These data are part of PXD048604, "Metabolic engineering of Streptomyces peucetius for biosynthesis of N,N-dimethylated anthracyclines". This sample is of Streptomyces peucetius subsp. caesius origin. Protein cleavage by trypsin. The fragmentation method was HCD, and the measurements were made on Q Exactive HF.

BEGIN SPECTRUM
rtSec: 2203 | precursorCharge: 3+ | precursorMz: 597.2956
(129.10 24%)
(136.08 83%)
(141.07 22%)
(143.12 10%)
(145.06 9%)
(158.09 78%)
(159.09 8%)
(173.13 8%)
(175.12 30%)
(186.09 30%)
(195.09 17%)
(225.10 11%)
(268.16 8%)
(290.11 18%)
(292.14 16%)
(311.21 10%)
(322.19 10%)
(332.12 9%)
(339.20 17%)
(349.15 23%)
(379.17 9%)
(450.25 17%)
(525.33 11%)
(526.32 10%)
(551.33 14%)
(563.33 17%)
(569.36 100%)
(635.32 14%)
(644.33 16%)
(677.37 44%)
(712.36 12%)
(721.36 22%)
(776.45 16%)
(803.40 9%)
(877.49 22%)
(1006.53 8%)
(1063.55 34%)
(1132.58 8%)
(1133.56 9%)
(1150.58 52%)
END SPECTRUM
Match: NAYPGHSGETVNLQFR
Confidence in the match: 0.99
Close rivals: -
Modified residues: none
Theoretical neutral mass: 1788.8543 Da
Error: +5.9 ppm
Precursor neutral mass: 1788.865 Da
Marked peaks: {"y1 +R": 175.12, "y2 +F": 322.19, "y3 +Q": 450.25, "y4 +L": 563.33, "y5 +N": 677.37, "y6 +V": 776.45, "y7 +T": 877.49, "y8 +E": 1006.53, "y9 +G": 1063.55, "y10 +S": 1150.58, "y11++ +H": 644.33, "y13++ +PG": 721.36, "b2 +NA": 186.09, "b3 +Y": 349.15, "y10-H2O": 1132.58, "y10-NH3": 1133.56, "y11-H2O++": 635.32, "y13-H2O++": 712.36, "b3-NH3": 332.12, "a2": 158.09, "SG internal": 145.06, "GH internal": 195.09, "HS internal": 225.10, "PGH internal": 292.14, "PGHS internal": 379.17, "imm. Y": 136.08}